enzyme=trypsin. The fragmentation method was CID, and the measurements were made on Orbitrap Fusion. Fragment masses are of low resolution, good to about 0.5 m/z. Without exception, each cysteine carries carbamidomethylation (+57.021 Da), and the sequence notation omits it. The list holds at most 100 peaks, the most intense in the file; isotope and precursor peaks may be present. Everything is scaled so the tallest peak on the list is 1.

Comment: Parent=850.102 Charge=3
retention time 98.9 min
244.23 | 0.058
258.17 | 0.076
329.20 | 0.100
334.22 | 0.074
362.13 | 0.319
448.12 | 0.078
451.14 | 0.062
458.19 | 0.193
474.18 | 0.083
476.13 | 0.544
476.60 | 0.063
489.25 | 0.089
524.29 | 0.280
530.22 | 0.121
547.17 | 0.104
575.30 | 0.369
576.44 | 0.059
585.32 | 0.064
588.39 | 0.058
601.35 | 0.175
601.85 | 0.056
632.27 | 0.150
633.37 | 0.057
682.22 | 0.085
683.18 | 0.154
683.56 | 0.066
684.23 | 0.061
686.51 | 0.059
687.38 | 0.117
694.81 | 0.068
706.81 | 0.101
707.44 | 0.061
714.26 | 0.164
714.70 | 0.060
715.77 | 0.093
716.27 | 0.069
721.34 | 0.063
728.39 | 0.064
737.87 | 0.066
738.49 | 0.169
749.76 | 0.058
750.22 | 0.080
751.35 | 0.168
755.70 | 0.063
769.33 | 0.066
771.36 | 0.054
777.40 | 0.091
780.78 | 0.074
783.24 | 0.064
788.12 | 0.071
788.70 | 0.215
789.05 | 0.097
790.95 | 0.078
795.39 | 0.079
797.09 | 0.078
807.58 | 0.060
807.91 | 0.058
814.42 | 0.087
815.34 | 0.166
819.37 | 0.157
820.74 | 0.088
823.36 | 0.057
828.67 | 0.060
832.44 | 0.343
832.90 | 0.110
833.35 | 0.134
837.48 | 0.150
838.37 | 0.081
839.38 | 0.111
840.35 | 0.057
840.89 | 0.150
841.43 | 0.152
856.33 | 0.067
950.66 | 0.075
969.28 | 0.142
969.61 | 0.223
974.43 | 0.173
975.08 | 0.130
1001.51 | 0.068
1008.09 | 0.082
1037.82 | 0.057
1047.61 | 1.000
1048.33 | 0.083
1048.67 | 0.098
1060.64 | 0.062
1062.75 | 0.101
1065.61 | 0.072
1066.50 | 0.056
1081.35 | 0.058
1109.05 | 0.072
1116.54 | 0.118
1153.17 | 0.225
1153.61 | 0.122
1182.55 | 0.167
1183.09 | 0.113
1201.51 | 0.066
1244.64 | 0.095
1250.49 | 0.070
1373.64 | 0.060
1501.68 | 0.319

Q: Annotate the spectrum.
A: 244.23 = y2, 601.35 = y5, 738.49 = y6, 837.48 = y7, 950.66 = y8, 476.13 = y8²⁺, 1047.61 = y9, 524.29 = y9²⁺, 588.39 = y11²⁺, 1008.09 = y19²⁺, 1065.61 = y20²⁺, 1109.05 = y21²⁺, 1182.55 = y22²⁺, 789.05 = y22³⁺, 362.13 = b7²⁺, 474.18 = b9²⁺, 1116.54 = b11, 1244.64 = b12, 1373.64 = b13, 687.38 = b13²⁺, 715.77 = b14²⁺, 1501.68 = b15, 751.35 = b15²⁺, 856.33 = b17²⁺, 974.43 = b19²⁺, 1153.17 = b22²⁺, 1201.51 = b23²⁺, 721.34 = y6-NH3, 706.81 = b14-H2O²⁺, 838.37 = y7 13C

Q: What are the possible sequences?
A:
1. ALFSDMGSHGLQEGAPLVHPLFPK (confident)

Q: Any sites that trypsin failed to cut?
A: Missed sites: 0.

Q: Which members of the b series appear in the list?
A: b7, b9, b11, b12, b13, b14, b15, b17, b19, b22 and b23.

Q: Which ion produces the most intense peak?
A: m/z 1047.61 represents y9, namely the last 9 residues (PLVHPLFPK), charge 1+.